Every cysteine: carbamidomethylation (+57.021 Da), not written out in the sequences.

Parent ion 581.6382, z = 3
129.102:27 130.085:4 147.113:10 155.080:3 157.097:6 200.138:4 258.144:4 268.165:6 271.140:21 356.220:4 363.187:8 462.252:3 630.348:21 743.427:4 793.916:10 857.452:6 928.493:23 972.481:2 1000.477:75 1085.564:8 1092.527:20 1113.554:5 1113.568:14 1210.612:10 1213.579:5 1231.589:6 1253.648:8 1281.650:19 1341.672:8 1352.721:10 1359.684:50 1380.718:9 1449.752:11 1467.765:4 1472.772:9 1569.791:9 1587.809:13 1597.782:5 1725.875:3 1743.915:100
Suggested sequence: GVNLPGIPVDLPAVSEK and a calcium ion in place of two protons (+37.947 Da), position not fixed by the fragments - low or GVNLPGLPVDLPAVSEK, carrying a calcium ion in place of two protons (+37.947 Da) at an undetermined site - very low
The sequence fits with Ile and with Leu.
Measured neutral mass: 1741.893 Da
Fragment assignments (first sequence):
147.113  y1
363.187  y3
462.252  y4
630.348  y6
743.427  y7
1092.527  y10
1359.684  y13
1472.772  y14
793.916  y15(2+)
157.097  b2
271.140  b3
1000.477  b10
1113.568  b11
1210.612  b12
1281.650  b13
1380.718  b14
1467.765  b15
130.085  y1-17
258.144  y2-18
1341.672  y13-18
1569.791  y15-17
1449.752  b15-18
129.102  a2
972.481  a10
1085.564  a11
1352.721  a14
155.080  internal PG
268.165  internal LPG

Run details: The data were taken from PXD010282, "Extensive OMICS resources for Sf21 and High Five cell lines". Species in the dataset: Spodoptera frugiperda and Trichoplusia ni. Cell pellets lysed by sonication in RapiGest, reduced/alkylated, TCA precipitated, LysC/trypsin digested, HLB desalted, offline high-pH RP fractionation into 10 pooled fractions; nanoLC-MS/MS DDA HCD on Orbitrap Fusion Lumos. The sample: strain: High Five; material: cells; extract: tryptic peptides, high pH reversed-phase prefractionated; method: MaxQuant Andromeda peak list, HCD FTMS. Digestion of the proteins employed trypsin. Note that fragments of known charge are reported as if singly charged.